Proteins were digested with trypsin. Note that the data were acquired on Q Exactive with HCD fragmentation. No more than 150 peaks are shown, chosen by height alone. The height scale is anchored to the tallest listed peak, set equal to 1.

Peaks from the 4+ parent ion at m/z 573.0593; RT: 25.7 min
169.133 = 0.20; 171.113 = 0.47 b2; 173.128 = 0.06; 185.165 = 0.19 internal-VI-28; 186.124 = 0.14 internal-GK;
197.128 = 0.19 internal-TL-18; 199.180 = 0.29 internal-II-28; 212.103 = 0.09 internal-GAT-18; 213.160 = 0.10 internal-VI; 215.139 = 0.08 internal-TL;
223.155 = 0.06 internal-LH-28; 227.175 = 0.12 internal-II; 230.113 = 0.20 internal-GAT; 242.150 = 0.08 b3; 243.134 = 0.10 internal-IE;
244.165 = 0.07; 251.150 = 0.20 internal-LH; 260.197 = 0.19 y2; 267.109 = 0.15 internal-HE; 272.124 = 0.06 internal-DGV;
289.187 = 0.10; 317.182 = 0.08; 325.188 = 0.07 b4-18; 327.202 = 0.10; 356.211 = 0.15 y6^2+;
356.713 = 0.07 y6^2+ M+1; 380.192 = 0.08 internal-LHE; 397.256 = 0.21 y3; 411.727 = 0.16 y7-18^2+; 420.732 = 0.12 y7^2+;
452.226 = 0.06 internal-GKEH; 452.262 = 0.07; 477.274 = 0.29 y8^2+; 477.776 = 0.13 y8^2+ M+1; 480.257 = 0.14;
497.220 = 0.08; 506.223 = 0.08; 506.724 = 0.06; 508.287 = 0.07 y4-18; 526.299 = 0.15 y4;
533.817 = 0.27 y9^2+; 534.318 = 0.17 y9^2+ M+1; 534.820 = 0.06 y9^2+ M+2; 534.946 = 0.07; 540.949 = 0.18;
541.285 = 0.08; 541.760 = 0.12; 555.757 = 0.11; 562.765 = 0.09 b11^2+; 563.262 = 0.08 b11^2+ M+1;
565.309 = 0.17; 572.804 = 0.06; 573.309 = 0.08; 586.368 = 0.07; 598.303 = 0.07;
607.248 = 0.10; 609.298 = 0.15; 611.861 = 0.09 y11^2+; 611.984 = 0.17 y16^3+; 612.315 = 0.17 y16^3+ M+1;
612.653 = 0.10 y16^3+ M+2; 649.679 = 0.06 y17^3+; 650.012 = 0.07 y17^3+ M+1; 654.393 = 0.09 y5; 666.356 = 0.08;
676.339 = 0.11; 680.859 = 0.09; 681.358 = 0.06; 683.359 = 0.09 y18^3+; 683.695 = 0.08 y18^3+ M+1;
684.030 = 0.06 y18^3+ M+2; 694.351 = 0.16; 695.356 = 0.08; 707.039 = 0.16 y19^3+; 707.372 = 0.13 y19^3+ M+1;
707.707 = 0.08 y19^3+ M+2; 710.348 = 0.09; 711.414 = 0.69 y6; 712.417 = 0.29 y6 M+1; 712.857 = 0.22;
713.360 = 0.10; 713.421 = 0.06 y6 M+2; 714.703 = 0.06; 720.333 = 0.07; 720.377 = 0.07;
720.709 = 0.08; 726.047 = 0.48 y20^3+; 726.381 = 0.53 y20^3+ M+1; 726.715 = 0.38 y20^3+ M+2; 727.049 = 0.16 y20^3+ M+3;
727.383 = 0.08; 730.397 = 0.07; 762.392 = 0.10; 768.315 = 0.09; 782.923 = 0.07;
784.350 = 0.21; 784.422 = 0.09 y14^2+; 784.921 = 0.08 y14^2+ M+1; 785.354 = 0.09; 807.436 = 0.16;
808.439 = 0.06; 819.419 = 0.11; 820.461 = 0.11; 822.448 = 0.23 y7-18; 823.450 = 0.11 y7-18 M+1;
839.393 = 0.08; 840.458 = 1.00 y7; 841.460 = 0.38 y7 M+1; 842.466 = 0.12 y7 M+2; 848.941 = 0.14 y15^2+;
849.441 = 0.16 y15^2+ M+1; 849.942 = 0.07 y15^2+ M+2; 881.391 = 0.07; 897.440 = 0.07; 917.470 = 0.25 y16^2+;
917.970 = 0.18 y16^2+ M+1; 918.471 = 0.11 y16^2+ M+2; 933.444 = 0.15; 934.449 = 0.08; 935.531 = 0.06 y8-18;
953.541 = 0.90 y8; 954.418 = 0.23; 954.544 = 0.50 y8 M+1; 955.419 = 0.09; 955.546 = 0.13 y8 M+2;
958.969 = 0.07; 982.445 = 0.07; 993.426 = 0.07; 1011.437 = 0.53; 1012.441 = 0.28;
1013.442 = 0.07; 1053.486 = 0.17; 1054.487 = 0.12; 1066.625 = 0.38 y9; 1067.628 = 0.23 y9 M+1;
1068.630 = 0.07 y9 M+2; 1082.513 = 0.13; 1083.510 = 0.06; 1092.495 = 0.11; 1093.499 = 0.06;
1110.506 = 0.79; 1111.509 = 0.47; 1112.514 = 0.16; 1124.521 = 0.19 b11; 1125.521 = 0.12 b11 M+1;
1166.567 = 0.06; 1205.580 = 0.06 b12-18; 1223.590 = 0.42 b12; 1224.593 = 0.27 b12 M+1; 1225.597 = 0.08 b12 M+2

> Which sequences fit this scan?
  LGATLHETEDGVIIEGKEHLK (prob. 0.99)

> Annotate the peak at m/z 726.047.
m/z: 726.047 | Ion: y20^3+ | Description: the last 20 residues (GATLHETEDGVIIEGKEHLK), charge 3+

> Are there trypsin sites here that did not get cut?
1 missed: after K17.

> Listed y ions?
y2, y3, y4, y5, y6, y7, y8, y9, y11, y14, y15, y16, y17, y18, y19 and y20.